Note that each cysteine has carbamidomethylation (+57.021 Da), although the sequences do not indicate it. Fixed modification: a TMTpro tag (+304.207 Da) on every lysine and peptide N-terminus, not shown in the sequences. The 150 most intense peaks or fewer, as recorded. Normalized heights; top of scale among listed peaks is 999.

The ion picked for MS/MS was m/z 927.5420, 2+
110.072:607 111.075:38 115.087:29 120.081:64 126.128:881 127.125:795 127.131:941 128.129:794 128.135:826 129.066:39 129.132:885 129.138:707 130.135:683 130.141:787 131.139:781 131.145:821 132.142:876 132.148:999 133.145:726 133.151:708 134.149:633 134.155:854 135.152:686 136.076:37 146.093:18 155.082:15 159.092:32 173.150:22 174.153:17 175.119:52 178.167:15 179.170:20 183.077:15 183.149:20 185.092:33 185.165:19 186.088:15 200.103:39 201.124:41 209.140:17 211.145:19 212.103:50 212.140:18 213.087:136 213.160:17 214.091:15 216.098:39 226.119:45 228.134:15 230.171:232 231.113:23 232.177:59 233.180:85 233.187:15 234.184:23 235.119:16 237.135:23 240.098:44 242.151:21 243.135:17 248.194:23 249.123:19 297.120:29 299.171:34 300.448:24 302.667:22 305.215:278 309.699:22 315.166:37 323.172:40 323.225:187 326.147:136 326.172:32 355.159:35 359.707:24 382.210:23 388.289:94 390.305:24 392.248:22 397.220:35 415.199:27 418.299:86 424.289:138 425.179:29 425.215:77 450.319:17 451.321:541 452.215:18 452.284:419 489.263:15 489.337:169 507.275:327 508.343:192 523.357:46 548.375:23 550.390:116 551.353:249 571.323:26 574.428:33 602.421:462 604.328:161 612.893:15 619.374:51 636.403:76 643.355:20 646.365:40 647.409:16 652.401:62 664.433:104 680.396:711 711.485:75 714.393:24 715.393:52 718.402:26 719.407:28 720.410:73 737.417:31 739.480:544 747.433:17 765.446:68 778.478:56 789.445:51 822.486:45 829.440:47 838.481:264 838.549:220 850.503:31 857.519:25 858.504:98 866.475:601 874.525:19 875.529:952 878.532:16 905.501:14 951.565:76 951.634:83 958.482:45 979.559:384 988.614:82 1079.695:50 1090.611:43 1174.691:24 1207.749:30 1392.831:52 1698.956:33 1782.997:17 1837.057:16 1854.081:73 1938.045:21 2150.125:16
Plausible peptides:
1) FVEWIPNNVK (confidence 0.99)
Modified residues: only the fixed ones; Elemental formula: C76[13C]14H138N16[15N]4O21; Calculated mass: 1853.0697 Da; Mass error: -0.1 ppm; Matched intensity: 76%; Bond coverage: 9 of 9; Precursor neutral mass: 1853.069 Da; Order not fixed by the main ion series: none
Peak labels:
mz,ion
120.08,Imm-F
126.13,tag reporter
127.13,tag reporter
127.13,tag reporter
128.13,tag reporter
128.14,tag reporter
129.13,tag reporter
129.14,tag reporter
130.14,tag reporter
130.14,tag reporter
131.14,tag reporter
131.15,tag reporter
132.14,tag reporter
132.15,tag reporter
133.15,tag reporter
133.15,tag reporter
134.15,tag reporter
134.16,tag reporter
135.15,tag reporter
159.09,Imm-W
183.15,int IP-CO
211.15,int IP
212.10,int PN
305.22,cleaved tag
326.15,int PNN
415.20,int VEW
424.29,a1
425.22,int PNNV
451.32,y1
452.28,b1
523.36,a2
550.39,y2
551.35,b2
647.41,y3-NH3
652.40,a3
664.43,y3
680.40,b3
778.48,y4
838.48,a4
858.50,y5-NH3
866.48,b4
875.53,y5
951.57,a5
979.56,b5
988.61,y6
1174.69,y7
1854.08,prec

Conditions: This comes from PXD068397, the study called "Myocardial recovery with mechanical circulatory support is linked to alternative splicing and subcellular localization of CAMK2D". Species sampled: Homo sapiens. Digestion was done with trypsin. Acquisition was done on Q Exactive HF-X. Where isotope peaks gave a fragment's charge, it was converted to its singly charged m/z.